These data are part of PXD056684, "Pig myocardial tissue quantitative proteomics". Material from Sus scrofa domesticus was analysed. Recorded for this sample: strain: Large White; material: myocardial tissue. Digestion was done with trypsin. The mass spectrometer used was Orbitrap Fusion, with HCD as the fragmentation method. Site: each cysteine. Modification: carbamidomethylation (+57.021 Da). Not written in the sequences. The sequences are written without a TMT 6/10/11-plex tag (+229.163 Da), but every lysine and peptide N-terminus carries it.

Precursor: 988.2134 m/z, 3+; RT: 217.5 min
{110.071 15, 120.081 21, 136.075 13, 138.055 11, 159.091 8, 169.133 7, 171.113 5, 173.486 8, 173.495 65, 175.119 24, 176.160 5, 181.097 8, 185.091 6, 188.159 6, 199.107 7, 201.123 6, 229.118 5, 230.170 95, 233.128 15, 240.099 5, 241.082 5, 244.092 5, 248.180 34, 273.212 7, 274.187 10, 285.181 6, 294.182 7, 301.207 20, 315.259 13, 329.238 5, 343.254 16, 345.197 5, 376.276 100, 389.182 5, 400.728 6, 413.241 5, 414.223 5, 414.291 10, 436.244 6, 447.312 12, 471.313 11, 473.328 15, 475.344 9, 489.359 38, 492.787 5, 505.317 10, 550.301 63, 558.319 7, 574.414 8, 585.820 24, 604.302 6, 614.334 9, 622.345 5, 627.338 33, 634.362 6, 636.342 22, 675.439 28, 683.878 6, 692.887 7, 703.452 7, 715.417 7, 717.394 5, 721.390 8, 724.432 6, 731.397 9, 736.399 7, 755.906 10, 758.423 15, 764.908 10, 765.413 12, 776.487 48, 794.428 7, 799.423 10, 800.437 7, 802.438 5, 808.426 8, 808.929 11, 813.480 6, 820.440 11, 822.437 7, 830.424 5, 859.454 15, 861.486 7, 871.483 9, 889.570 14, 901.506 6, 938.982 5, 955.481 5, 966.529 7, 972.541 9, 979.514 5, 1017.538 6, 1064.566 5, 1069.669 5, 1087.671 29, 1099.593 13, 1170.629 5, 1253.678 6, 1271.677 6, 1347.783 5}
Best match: RGDEIALDATISGSPYPTITWLK
Confidence: 0.99
Modified residues: only the fixed ones
Chemical formula: C129[13C]8H218N30[15N]2O40
Precursor error: -1.1 ppm
Intensity explained: 54%
Cleavages seen: 17 of 22
Observed mass: 2961.618 Da
Residues whose order the peaks leave open: R1-D3, E4-I5, P15-Y16, P17-T18
Ions assigned: 136.08: immonium Y, 159.09: immonium W, 171.11: int(PT-CO), 181.10: int(PT-H2O), 185.09: int(SP), 199.11: int(PT), 201.12: int(IS), 229.12: int(LD), 230.17: cleaved tag, 376.28: y1, 400.73: b5^2, 413.24: int(IALD), 436.24: b6^2, 489.36: y2, 492.79: b7^2, 550.30: b8^2, 558.32: b3, 585.82: b9^2, 627.34: b10-H2O^2, 636.34: b10^2, 675.44: y3, 683.88: b11-H2O^2, 692.89: b11^2, 736.40: b12^2, 755.91: b13-H2O^2, 764.91: b13^2, 765.41: b13^2 iso1, 776.49: y4, 799.42: b14-H2O^2, 802.44: y20^3, 808.43: b14^2, 808.93: b14^2 iso1, 871.48: b6, 889.57: y5, 1069.67: y7-H2O, 1087.67: y7, 1099.59: b8, 1170.63: b9, 1253.68: b10-H2O, 1271.68: b10, 1347.78: y9